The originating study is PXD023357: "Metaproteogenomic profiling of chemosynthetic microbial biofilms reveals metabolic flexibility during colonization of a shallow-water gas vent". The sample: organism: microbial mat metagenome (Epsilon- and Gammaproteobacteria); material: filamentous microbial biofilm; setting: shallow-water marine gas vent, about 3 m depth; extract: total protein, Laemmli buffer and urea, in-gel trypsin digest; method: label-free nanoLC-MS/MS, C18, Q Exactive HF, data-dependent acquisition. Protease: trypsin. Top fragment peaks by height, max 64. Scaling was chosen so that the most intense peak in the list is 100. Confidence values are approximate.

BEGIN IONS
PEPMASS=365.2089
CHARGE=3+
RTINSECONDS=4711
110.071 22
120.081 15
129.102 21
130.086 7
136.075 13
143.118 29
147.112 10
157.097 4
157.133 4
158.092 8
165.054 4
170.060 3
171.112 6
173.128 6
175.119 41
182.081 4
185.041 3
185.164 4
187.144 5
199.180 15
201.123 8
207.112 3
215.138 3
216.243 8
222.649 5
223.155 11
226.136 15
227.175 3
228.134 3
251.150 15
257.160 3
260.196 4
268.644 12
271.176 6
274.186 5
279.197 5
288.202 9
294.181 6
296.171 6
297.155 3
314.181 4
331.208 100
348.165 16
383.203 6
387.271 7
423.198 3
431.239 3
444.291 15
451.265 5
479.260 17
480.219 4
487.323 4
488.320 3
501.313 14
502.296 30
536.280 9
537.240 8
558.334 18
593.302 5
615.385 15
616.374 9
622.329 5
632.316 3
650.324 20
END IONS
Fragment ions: y1+ = 175.12, y2+ = 274.19, y3+ = 331.21, y4+ = 444.29, y4++ = 222.65, y5+ = 501.31, y6+ = 558.33, b2+ = 251.15, b4+ = 479.26, b5+ = 536.28, b5++ = 268.64, b6+ = 593.30, b6++ = 297.16, b7+ = 650.32, y1-NH3+ = 158.09, y2-NH3+ = 257.16, y3-NH3+ = 314.18, b3-H2O+ = 348.17, b7-H2O+ = 632.32, a2+ = 223.16, a4+ = 451.27, a7+ = 622.33, internal-GV-CO = 129.10, internal-LG-CO = 143.12, internal-GV = 157.10, internal-LG = 171.11, internal-LGG = 228.13, imm. H = 110.07
Proposed sequence: HIDLGGGLGVR (very strong)
Mods: none; Formula: C47H80N16O14; Calculated mass: 1092.6040 Da; Share of listed intensity explained: 62%; Bond coverage: 8 of 10; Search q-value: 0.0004; Measured neutral mass: 1092.605 Da